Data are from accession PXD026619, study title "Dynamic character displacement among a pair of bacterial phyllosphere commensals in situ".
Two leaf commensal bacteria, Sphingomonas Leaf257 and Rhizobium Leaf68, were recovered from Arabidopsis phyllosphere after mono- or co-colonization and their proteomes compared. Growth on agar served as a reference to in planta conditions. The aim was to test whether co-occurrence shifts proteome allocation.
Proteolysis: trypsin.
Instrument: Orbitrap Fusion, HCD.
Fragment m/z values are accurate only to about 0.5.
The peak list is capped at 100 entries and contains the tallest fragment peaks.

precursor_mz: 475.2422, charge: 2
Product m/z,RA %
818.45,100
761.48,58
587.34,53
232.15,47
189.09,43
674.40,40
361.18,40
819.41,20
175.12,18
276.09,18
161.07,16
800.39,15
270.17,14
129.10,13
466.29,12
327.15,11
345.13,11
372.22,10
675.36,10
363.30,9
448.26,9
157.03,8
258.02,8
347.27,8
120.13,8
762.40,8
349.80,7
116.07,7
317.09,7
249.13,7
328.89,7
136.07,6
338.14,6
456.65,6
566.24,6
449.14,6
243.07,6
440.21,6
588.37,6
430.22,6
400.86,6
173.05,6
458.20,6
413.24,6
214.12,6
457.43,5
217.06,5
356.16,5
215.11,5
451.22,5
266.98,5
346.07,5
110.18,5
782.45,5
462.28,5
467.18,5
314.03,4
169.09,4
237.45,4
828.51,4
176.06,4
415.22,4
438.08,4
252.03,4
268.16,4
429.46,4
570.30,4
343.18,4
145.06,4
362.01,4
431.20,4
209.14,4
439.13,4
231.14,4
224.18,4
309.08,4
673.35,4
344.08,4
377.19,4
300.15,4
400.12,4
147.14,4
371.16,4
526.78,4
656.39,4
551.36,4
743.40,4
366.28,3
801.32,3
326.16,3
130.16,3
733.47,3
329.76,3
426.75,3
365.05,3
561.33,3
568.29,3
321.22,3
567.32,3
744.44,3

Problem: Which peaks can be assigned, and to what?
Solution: 157.03 is y1-H2O, 161.07 is a2, 175.12 is y1, 189.09 is b2, 214.12 is y2-H2O, 232.15 is y2, 258.02 is b3-H2O, 276.09 is b3, 343.18 is y3-H2O, 345.13 is b4-H2O, 361.18 is y3, 362.01 is y3 iso1, 372.22 is y7-H2O++, 448.26 is a5, 458.20 is b5-H2O, 466.29 is precursor-H2O++, 570.30 is y5-NH3, 587.34 is y5, 588.37 is y5 iso1, 656.39 is y6-H2O, 674.40 is y6, 675.36 is y6 iso1, 743.40 is y7-H2O, 761.48 is y7, 762.40 is y7 iso1, 800.39 is y8-H2O, 818.45 is y8, 819.41 is y8 iso1

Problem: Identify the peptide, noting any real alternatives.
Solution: {"MGSSLLEGR": "99%"}

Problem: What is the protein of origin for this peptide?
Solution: NADH-quinone oxidoreductase (NS258_06750, A0A147J9Z1, Sphingomonas sanguinis), residues 328 to 336 (not unique: other genes encoding it, 2).

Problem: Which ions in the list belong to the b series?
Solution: b2 and b3.

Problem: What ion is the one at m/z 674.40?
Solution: m/z: 674.40 | Ion: y6 | Description: the last 6 residues (SLLEGR), charge 1+